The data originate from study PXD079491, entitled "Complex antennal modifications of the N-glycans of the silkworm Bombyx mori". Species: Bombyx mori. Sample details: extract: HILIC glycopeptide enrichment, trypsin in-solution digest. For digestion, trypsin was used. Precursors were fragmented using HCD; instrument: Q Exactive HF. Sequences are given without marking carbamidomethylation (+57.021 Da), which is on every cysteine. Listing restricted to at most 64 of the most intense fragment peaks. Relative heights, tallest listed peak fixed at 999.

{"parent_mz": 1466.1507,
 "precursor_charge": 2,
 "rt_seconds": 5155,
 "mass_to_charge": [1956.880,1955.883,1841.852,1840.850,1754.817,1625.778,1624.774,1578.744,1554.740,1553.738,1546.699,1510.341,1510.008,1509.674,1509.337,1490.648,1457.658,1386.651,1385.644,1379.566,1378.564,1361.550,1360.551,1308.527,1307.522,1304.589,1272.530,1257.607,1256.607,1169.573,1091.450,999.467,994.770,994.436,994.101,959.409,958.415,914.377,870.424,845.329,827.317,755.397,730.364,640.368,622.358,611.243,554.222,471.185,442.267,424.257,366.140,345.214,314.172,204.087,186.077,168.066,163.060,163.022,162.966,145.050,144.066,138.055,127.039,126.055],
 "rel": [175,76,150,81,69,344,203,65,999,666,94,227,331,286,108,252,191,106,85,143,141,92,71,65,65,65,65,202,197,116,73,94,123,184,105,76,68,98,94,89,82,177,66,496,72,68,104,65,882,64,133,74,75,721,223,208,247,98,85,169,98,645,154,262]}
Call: ENSGTTGSEIDSEAPAESGLEDDPTPPTK
Est. probability: 90%
Modifications: none; Elemental formula: C119H187N31O55; Monoisotopic mass: 2930.2789 Da; Mass error: +2.7 ppm; Matched intensity: 52%; Neutral mass: 2930.287 Da; Order not shown by the fragments: E1-I10, S12-E13, P15-A16, G19-L20, P24-T25, P27-K29
Matched peaks: 345.21 is y3 | 424.26 is y4-H2O | 442.27 is y4 | 471.19 is b5-H2O | 622.36 is y6-H2O | 640.37 is y6 | 755.40 is y7 | 845.33 is b9-H2O | 870.42 is y8 | 958.42 is b10-H2O | 999.47 is y9 | 1091.45 is b11 | 1169.57 is y11 | 1256.61 is y12 | 1257.61 is y12 isotope | 1307.52 is b13 | 1308.53 is b13 isotope | 1360.55 is b14-H2O | 1361.55 is b14-H2O isotope | 1378.56 is b14 | 1379.57 is b14 isotope | 1385.64 is y13 | 1386.65 is y13 isotope | 1553.74 is y15 | 1554.74 is y15 isotope | 1624.77 is y16 | 1625.78 is y16 isotope | 1840.85 is y18 | 1841.85 is y18 isotope | 1955.88 is y19 | 1956.88 is y19 isotope